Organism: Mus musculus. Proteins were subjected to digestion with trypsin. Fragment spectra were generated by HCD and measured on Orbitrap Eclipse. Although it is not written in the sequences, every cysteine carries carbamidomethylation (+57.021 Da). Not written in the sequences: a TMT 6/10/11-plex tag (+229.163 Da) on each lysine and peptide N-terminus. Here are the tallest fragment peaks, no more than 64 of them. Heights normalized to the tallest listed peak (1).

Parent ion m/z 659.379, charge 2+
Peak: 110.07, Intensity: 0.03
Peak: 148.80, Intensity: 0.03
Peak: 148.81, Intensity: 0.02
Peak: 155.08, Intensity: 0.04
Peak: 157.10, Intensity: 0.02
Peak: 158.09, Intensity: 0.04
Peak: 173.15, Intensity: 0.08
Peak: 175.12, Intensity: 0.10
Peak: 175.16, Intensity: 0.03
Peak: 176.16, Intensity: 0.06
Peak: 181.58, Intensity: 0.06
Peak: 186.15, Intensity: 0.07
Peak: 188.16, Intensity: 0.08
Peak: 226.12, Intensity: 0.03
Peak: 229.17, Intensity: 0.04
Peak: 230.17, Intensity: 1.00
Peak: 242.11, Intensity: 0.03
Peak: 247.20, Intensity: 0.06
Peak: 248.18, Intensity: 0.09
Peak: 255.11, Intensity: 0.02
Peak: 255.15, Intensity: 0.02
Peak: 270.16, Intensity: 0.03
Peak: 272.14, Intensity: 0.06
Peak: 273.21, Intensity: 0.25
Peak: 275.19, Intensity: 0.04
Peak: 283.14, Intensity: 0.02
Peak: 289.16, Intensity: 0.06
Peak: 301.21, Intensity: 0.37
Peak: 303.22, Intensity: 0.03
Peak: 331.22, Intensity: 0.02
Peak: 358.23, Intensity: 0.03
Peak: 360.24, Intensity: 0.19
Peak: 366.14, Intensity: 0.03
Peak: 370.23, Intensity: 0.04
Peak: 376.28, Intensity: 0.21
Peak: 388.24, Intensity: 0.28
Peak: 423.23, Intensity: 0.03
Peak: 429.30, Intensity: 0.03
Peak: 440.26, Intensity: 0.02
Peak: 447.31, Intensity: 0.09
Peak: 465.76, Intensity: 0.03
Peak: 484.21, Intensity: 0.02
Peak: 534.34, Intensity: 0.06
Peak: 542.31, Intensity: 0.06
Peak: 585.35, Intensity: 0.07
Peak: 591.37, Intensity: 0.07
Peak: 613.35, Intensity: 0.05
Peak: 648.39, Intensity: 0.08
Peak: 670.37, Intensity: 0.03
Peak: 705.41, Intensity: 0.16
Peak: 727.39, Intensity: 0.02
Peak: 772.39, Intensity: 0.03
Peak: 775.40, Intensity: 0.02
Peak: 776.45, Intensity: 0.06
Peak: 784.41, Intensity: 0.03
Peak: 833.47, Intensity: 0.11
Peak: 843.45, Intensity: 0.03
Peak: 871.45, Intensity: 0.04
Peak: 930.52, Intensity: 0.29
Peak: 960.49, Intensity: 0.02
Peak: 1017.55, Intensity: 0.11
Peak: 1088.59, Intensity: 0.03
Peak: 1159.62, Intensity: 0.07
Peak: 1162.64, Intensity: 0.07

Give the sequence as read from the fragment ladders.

Neutral precursor mass: 1316.743 Da, from m/z 659.379 at charge 2+.

The y series is read from the C-terminus and starts from water plus a proton (19.018):
y1 376.28: +357.26 = K(+229.16)
y2 447.31: +71.03 = A
y3 534.34: +87.03 = S
y4 591.37: +57.03 = G
y5 648.39: +57.02 = G
y6 705.41: +57.02 = G
y7 776.45: +71.04 = A
y8 833.47: +57.02 = G
y9 930.52: +97.05 = P
y10 1017.55: +87.03 = S
Gap from the last y ion to MH+: 300.20 = A with the terminal +229.16

b series, N-terminal end first, starting from the mass of a proton (1.007):
b1 301.21: +300.20 = A with the terminal +229.16
b2 388.24: +87.03 = S
b4 542.31: +154.07 = a gap that may be G + P (this step gives no order)
b5 613.35: +71.04 = A
b6 670.37: +57.02 = G
b7 727.39: +57.02 = G
b8 784.41: +57.02 = G
b9 871.45: +87.04 = S
The last b ion falls 428.29 short of MH+ minus water, which corresponds to a gap that may be A + K(+229.16) (this step gives no order)

Peptide: ASPGAGGGSAK | calculated mass: 1316.745 Da.

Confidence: 0.99
Matched peaks: 230.17: whole tag, 301.21: b1+, 930.52: y9+, 388.24: b2+, 273.21: a1+, 376.28: y1+, 360.24: a2+, 705.41: y6+, 833.47: y8+, 1017.55: y10+, 447.31: y2+, 648.39: y5+, 591.37: y4+, 585.35: a5+, 542.31: b4+, 534.34: y3+, 776.45: y7+, 613.35: b5+, 871.45: b9+, 370.23: b2-H2O+, 155.08: int. PG, 429.30: y2-H2O+, 784.41: b8+, 242.11: int. SPG, 670.37: b6+, 226.12: int. PGA, 465.76: y9++, 843.45: a9+, 727.39: b7+, 283.14: int. PGAG